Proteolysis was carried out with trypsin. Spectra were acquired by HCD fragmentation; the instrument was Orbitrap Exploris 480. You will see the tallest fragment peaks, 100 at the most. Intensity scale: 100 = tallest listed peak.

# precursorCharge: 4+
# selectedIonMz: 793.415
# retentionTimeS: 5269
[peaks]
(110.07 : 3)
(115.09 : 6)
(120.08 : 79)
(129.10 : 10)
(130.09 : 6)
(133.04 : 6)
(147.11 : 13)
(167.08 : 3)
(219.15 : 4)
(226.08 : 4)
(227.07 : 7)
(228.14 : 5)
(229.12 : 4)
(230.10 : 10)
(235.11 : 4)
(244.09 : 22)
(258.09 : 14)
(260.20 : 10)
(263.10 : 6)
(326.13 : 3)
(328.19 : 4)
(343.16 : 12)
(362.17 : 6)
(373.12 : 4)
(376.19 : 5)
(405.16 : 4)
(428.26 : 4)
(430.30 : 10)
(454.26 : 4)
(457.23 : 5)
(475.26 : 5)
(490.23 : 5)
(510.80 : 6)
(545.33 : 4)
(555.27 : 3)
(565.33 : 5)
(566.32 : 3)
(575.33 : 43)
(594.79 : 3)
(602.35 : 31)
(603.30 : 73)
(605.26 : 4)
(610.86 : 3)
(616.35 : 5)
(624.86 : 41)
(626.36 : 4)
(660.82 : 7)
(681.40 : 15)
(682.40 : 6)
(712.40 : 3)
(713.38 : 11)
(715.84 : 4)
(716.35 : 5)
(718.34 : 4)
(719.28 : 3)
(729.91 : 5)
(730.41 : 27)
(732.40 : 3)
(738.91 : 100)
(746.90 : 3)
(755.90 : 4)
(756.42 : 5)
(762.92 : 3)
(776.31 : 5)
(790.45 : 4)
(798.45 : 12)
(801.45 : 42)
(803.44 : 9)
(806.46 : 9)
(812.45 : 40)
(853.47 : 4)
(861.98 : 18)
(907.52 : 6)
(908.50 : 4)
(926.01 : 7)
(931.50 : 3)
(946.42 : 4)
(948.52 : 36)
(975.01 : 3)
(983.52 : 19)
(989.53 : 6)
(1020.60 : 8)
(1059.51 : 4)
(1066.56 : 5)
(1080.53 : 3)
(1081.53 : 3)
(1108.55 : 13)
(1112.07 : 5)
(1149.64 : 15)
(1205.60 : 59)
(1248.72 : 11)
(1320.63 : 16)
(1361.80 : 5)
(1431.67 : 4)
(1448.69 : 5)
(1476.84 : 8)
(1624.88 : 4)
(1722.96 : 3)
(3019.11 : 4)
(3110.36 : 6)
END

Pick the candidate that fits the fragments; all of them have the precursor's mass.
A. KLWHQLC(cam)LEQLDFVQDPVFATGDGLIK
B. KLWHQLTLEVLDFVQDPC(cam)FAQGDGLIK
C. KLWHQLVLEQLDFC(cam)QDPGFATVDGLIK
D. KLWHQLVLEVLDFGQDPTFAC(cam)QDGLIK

KLWHQLTLEVLDFVQDPC(cam)FAQGDGLIK, candidate B. Matched b and y fragment ions: 8 for A, 35 for B, 7 for C and 7 for D.

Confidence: confident, 99%
Explained peaks: b12^2+ (738.91), imm F (120.08), y11^2+ (603.30), y11 (1205.60), b9^2+ (575.33), y8 (801.45), b10^2+ (624.86), b13^2+ (812.45), y9 (948.52), y6 (602.35), y7 (730.41), int. QD (244.09), b16^2+ (983.52), b14^2+ (861.98), y12 (1320.63), b9 (1149.64), b11^2+ (681.40), int. PC(cam) (258.09), y1 (147.11), y10 (1108.55), int. VQD (343.16), b10 (1248.72), y7-NH3 (713.38), y4 (430.30), int. PC(cam)-CO (230.10), y2 (260.20), y1-H2O (129.10), b6 (806.46), b13-H2O^2+ (803.44), b8 (1020.60), b12 (1476.84), b15^2+ (926.01), y12^2+ (660.82), b7 (907.52), int. DF (263.10), b8^2+ (510.80), y1-NH3 (130.09), imm C(cam) (133.04), int. DFV (362.17), y13-H2O^2+ iso1 (716.35), int. LDF (376.19), int. DFVQ (490.23), int. VQ (228.14), b11 (1361.80), y13 (1448.69), b18^2+ (1112.07), int. VLDF (475.26), b10-NH3^2+ (616.35), int. EVLD (457.23), b12-H2O^2+ (729.91), b4 (565.33), int. DPC(cam) (373.12), y13-NH3 (1431.67), int. EV (229.12), y13-H2O^2+ (715.84), b14-NH3^2+ (853.47), b7^2+ (454.26), int. PC(cam)F (405.16), b3 (428.26), int. DF-CO (235.11), y5 (545.33), int. VLD (328.19), imm H (110.07), y11-NH3^2+ (594.79), b16-NH3^2+ (975.01), y9-NH3 (931.50), b9-H2O^2+ (566.32), y7-H2O (712.40), b14 (1722.96)